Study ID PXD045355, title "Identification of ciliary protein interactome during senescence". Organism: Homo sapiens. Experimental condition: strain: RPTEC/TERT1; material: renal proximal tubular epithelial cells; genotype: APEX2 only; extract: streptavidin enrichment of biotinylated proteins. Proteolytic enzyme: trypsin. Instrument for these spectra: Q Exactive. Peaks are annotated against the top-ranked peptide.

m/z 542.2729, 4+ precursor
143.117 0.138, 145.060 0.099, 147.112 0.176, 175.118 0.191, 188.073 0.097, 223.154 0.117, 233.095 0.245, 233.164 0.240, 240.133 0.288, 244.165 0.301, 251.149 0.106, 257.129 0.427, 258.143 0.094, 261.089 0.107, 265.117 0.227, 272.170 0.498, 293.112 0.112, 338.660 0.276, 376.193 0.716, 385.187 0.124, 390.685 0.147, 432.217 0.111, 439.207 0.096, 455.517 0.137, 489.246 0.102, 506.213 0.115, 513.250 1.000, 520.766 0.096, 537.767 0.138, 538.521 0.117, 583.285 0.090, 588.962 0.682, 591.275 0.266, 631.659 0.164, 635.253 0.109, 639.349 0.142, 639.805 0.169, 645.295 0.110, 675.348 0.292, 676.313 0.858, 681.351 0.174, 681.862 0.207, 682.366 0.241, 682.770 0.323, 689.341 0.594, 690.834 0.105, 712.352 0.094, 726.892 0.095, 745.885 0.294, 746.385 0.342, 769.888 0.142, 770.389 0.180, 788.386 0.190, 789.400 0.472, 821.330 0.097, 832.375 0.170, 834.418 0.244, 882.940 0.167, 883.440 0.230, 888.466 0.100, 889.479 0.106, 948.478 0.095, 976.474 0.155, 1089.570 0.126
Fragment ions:
| m/z | ion |
|---|---|
| 513.250 | y4 |
| 676.313 | y5 |
| 376.193 | y3 |
| 588.962 | y15^3 |
| 689.341 | b13^2 |
| 789.400 | y6 |
| 257.129 | y4^2 |
| 746.385 | b14^2 iso1 |
| 745.885 | b14^2 |
| 240.133 | internal-EK-H2O |
| 338.660 | y5^2 |
| 591.275 | b11^2 |
| 834.418 | y14^2 |
| 883.440 | y15^2 iso1 |
| 175.118 | y1 |
| 770.389 | y13^2 iso1 |
| 639.805 | b12^2 |
| 882.940 | y15^2 |
| 631.659 | y16^3 |
| 769.888 | y13^2 |
| 537.767 | precursor-H2O^4 |
| 888.466 | y7 |
| 145.060 | b2 |
| 258.143 | internal-EK |
Proposed peptide: SGEKPEADRNPPVLYHNSR 0.99
Modified residues: none
Mass error: +0.5 ppm
Intensity explained: 56%
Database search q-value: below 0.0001
Protein match: Nonsense-mediated mRNA decay factor SMG8 (SMG8, Q8ND04)
Residues: 586-604
Protein's organism: Homo sapiens
Neutral mass: 2165.062 Da